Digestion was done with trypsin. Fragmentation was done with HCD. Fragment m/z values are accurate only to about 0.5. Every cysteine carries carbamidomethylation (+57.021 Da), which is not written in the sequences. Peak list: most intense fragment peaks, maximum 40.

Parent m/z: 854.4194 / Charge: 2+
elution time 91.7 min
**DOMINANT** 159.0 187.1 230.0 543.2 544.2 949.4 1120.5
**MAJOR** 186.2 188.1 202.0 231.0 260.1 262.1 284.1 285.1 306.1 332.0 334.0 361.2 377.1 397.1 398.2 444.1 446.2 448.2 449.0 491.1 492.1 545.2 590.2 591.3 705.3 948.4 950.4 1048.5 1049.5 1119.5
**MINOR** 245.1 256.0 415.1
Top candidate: (+43.01)-WFNVAVGSTCPWLK
How sure: 90%
Theoretical neutral mass: 1706.8239 Da; Mass error: +0.2 ppm; Matched intensity: 30%; Bonds covered: 7 of 13; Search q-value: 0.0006; Measured neutral mass: 1706.824 Da
Fragment annotation: 159.0 -> immonium W | 202.0 -> a1 | 230.0 -> b1 | 260.1 -> y2 | 377.1 -> b2 | 446.2 -> y3 or y7++ | 491.1 -> b3 | 543.2 -> y4 | 590.2 -> b4 | 948.4 -> y8